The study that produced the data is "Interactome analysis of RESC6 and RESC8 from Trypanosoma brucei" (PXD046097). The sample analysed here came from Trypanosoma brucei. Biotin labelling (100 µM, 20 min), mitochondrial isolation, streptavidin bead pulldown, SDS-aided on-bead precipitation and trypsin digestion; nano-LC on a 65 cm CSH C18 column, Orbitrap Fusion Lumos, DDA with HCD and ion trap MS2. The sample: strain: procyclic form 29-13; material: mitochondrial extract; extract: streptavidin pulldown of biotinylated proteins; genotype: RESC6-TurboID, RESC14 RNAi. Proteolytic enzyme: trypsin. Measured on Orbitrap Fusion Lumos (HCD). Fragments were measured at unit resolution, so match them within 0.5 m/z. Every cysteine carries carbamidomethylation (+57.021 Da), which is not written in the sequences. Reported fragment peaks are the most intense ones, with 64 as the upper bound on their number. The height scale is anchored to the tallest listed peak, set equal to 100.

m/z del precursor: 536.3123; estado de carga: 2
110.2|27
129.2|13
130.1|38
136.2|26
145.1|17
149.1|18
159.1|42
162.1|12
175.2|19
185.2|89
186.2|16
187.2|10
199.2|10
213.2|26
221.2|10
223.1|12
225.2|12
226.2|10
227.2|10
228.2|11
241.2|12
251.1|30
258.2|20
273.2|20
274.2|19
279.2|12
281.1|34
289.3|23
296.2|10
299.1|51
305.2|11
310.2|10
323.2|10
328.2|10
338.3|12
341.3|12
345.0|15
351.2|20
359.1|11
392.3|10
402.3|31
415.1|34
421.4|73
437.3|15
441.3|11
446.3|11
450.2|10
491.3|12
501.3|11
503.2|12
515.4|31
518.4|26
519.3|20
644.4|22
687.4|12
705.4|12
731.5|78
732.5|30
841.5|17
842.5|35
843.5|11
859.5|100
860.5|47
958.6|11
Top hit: LVQSELLNR, 99%
Precursor error: +1.5 ppm
Matched intensity: 40%
Cleavages seen: 8 of 8
Protein: ATP-dependent Clp protease subunit, heat shock protein 78 (HSP78), putative (10C8.315, Q587G1)
Location: 756-764
Species: Trypanosoma brucei
Order taken from the database: none
What each peak is: 175.2 y1 | 289.3 y2 | 402.3 y3 | 515.4 y4 | 644.4 y5 | 731.5 y6 | 859.5 y7 | 958.6 y8 | 213.2 b2 | 341.3 b3 | 841.5 y7-18 | 842.5 y7-17 | 185.2 a2 | 732.5 y6 M+1 | 843.5 y7-17 M+1 | 860.5 y7 M+1